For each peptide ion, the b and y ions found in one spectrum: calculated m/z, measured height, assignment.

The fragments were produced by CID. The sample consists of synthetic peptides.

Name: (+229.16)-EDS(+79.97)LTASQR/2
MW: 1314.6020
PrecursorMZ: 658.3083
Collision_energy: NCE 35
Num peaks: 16
231.127 4 y4^2+
303.178 7 y2
338.193 2 y6^2+
359.213 18 b1
390.210 32 y3
461.247 33 y4
474.240 100 b2
562.294 31 y5
641.238 32 b3
675.378 58 y6
842.377 31 y7
855.370 4 b5
926.407 8 b6
957.404 3 y8
1013.439 1 b7
1141.498 5 b8

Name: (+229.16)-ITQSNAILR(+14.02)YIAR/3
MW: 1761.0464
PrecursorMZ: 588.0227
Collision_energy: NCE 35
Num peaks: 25
175.119 6 y1
246.156 3 y2
343.254 13 b1
346.714 2 y5^2+
359.240 6 y3
403.256 2 y6^2+
444.302 9 b2
459.798 1 y7^2+
495.316 3 y8^2+
522.303 30 y4
552.338 7 y9^2+
572.361 24 b3
595.854 3 y10^2+
620.882 8 b9^2+
659.393 14 b4
692.420 1 y5
702.414 18 b10^2+
710.407 74 y12^2+
758.956 62 b11^2+
773.435 16 b5
794.475 100 b12^2+
805.504 29 y6
844.473 36 b6
957.557 12 b7
1070.641 5 b8

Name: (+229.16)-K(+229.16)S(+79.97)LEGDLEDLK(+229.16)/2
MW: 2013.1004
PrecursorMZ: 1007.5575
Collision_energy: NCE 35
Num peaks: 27
376.276 32 y1
481.274 2 y6^2+
489.360 100 y2
574.306 1 y8^2+
587.428 35 b1
604.387 20 y3
641.346 2 b7^2+
705.868 21 b8^2+
714.347 11 y10^2+
733.429 8 y4
754.426 6 b2
763.381 24 b9^2+
819.923 94 b10^2+
846.513 86 y5
867.510 2 b3
961.540 22 y6
996.553 10 b4
1018.562 27 y7
1053.575 2 b5
1147.604 13 y8
1168.602 50 b6
1260.688 17 y9
1281.686 5 b7
1410.728 10 b8
1427.687 71 y10
1525.755 37 b9
1638.839 7 b10

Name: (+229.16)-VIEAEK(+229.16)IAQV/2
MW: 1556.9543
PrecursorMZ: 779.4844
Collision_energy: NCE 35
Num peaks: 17
329.239 9 b1
442.323 6 b2
564.855 25 b6^2+
571.365 14 b3
615.369 3 y9^2+
621.397 39 b7^2+
642.402 8 b4
656.916 56 b8^2+
720.945 100 b9^2+
787.524 6 y5
916.567 5 y6
987.604 11 y7
1116.646 11 y8
1128.703 2 b6
1229.730 17 y9
1241.787 2 b7
1312.824 2 b8

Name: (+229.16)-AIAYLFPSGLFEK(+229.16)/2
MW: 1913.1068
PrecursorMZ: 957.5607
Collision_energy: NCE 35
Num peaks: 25
301.207 7 b1
376.276 8 y1
414.291 15 b2
485.328 25 b3
503.792 1 y7^2+
505.318 5 y2
648.392 41 b4
652.387 8 y3
761.476 62 b5
765.471 2 y4
822.492 8 y5
908.544 67 b6
909.524 24 y6
1005.597 8 b7
1006.577 100 y7
1092.629 2 b8
1149.651 1 b9
1153.646 52 y8
1262.735 3 b10
1266.729 23 y9
1409.803 3 b11
1429.793 18 y10
1500.830 16 y11
1538.846 5 b12
1613.914 6 y12

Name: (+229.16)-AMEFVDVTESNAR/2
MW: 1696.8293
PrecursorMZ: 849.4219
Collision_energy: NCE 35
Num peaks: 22
301.207 13 b1
360.199 2 y3
432.248 11 b2
447.231 22 y4
561.290 36 b3
576.274 4 y5
677.321 14 y6
708.359 27 b4
776.390 97 y7
807.427 26 b5
891.417 21 y8
922.454 100 b6
990.485 16 y9
1021.523 22 b7
1122.570 8 b8
1137.553 33 y10
1251.613 16 b9
1266.596 15 y11
1338.645 3 b10
1397.637 18 y12
1452.688 4 b11
1523.725 6 b12

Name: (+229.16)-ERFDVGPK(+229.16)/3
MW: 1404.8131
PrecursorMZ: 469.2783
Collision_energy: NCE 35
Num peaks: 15
237.168 4 y2^2+
258.161 4 b2^2+
265.679 1 y3^2+
331.695 1 b3^2+
359.213 4 b1
376.276 11 y1
389.208 100 b4^2+
438.742 6 b5^2+
473.328 8 y2
515.314 2 b2
515.780 2 b7^2+
524.311 8 y7^2+
530.350 14 y3
629.418 27 y4
777.409 2 b4

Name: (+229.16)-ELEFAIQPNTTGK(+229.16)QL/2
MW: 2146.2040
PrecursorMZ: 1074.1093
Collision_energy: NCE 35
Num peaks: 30
359.213 7 b1
472.297 9 b2
544.319 1 y8^2+
601.339 31 b3
617.418 3 y3
674.440 12 y4
700.409 2 y11^2+
748.408 34 b4
773.943 2 y12^2+
775.488 9 y5
819.445 73 b5
838.464 1 y13^2+
876.535 9 y6
895.006 7 y14^2+
932.529 64 b6
944.533 23 b13^2+
990.578 7 y7
1008.562 25 b14^2+
1060.588 38 b7
1087.631 100 y8
1215.689 33 y9
1271.683 3 b9
1328.774 23 y10
1372.731 1 b10
1399.811 17 y11
1473.779 2 b11
1530.800 2 b12
1546.879 13 y12
1675.922 4 y13
1789.006 3 y14

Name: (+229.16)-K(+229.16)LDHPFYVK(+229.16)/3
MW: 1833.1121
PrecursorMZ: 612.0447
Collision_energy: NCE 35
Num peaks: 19
294.218 1 b1^2+
350.760 1 b2^2+
376.276 10 y1
408.273 100 b3^2+
441.768 11 y5^2+
475.344 11 y2
476.803 31 b4^2+
510.297 4 y6^2+
525.329 3 b5^2+
587.428 1 b1
598.863 9 b6^2+
638.407 20 y3
680.395 7 b7^2+
729.929 3 b8^2+
785.476 12 y4
815.539 11 b3
882.529 21 y5
952.598 12 b4
1019.588 16 y6

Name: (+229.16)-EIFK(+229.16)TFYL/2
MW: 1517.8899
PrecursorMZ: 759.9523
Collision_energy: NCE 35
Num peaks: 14
295.165 1 y2
359.213 17 b1
472.297 12 b2
488.815 14 b4^2+
539.339 35 b5^2+
612.873 100 b6^2+
619.365 7 b3
694.405 99 b7^2+
900.539 10 y5
976.623 3 b4
1047.608 17 y6
1077.671 2 b5
1160.692 15 y7
1224.739 2 b6

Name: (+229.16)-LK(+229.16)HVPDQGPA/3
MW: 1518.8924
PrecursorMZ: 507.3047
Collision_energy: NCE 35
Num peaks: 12
187.108 12 y2
244.129 7 y3
350.760 2 b2^2+
372.188 4 y4
419.289 16 b3^2+
468.823 63 b4^2+
574.863 43 b6^2+
584.267 24 y6
638.893 57 b7^2+
667.403 100 b8^2+
683.336 4 y7
936.639 2 b4

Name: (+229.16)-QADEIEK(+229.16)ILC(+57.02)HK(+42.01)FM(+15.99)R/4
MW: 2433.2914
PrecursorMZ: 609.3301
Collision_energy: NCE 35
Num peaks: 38
175.119 2 y1
235.115 2 y3^2+
312.811 2 y6^3+
320.168 2 y4^2+
322.154 2 y2
350.505 1 y7^3+
358.229 3 b1
388.697 9 y5^2+
429.266 6 b2
469.223 29 y3
507.286 10 y9^3+
525.255 15 y7^2+
544.293 39 b3
550.300 2 y10^3+
581.797 11 y8^2+
587.995 47 y11^3+
599.331 11 b11^3+
631.009 17 y12^3+
636.864 100 b7^2+
639.328 22 y4
656.033 40 b12^3+
669.352 7 y13^3+
673.335 51 b4
693.406 99 b8^2+
705.055 8 b13^3+
749.948 43 b9^2+
754.067 34 b14^3+
760.426 40 y9^2+
776.387 29 y5
786.419 15 b5
824.947 10 y10^2+
829.963 29 b10^2+
881.489 7 y11^2+
898.492 4 b11^2+
915.462 5 b6
936.418 38 y6
1049.502 9 y7
1162.586 2 y8

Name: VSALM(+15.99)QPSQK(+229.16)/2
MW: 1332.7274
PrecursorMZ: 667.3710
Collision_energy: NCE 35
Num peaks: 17
258.145 2 b3
371.229 2 b4
376.276 21 y1
482.260 15 y6^2+
504.334 6 y2
518.264 11 b5
538.802 10 y7^2+
574.321 20 y8^2+
591.366 6 y3
617.837 14 y9^2+
646.323 52 b6
688.419 100 y4
743.376 1 b7
816.478 28 y5
830.408 5 b8
958.466 7 b9
963.513 11 y6

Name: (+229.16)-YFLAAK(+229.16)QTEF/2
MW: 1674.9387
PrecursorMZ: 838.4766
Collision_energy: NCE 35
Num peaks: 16
393.234 52 b1
512.287 16 y7^2+
524.235 1 y4
540.302 66 b2
576.863 63 b6^2+
640.892 100 b7^2+
642.363 48 y9^2+
653.386 58 b3
724.423 52 b4
795.460 29 b5
881.493 33 y5
952.530 42 y6
1023.567 45 y7
1136.651 27 y8
1152.718 7 b6
1283.720 21 y9